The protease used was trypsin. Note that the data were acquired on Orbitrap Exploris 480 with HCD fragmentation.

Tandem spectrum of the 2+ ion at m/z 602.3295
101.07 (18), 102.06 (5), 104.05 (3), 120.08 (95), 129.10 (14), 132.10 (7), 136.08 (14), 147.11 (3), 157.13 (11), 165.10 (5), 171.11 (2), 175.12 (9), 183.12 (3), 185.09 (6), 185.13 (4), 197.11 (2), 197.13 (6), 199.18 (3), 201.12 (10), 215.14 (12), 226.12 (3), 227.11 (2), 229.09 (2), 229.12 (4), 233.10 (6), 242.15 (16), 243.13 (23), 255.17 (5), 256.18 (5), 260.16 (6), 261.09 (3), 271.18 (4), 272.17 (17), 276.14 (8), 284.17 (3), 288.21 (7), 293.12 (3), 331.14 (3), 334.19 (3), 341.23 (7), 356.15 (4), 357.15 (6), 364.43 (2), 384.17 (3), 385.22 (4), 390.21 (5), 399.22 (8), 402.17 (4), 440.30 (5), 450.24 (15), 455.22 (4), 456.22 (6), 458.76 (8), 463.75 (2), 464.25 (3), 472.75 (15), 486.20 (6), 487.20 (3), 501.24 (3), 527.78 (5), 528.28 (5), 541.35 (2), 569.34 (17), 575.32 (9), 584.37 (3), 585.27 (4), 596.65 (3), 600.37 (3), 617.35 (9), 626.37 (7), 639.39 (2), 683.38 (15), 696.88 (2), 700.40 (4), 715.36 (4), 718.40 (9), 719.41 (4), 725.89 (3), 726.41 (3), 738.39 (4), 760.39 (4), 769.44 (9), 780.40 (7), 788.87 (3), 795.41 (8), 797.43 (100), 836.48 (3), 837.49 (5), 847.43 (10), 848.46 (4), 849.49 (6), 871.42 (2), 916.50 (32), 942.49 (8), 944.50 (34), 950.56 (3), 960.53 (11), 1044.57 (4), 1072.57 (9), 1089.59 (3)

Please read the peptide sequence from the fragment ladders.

With m/z 602.3295 and charge 2+, the precursor has a neutral mass of 1202.644 Da.

b ladder, starting at 1.007 for a proton, read from the N-terminus:
b2 185.13: +184.12 = a gap, perhaps A + L/I
b3 341.23: +156.10 = R
b4 440.30: +99.07 = V
b5 569.34: +129.04 = E
b6 626.37: +57.03 = G
b7 683.38: +57.01 = G
b8 797.43: +114.05 = N
b9 944.50: +147.07 = F
b10 1072.57: +128.07 = Q
Last b ion to MH+ minus water: 113.07 = L/I

Partial sequence: <184.12>RVEGGNFQL. Each L may be isoleucine.

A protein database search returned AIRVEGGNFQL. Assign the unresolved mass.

Gap 184.12 -> AI (184.121)
Whole peptide: calculated 1202.641 Da, measured 1202.644.

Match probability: 99%
Peak assignments:
797.43  b8
120.08  imm. F
944.50  b9
916.50  a9
243.13  y2-NH3
101.07  imm. Q
569.34  b5
242.15  y2-H2O
472.75  b9++
683.38  b7
157.13  a2
201.12  internal VE-CO
769.44  a8
1072.57  b10
399.22  b8++
276.14  internal FQ
626.37  b6
132.10  y1
341.23  b3
780.40  b8-NH3
260.16  y2
528.28  b10-NH3++
102.06  imm. E
390.21  y3-NH3
440.30  b4
527.78  b10-H2O++
1044.57  a10
185.13  b2
229.12  internal VE
464.25  b9-NH3++
463.75  b9-H2O++
229.09  internal GGN
541.35  a5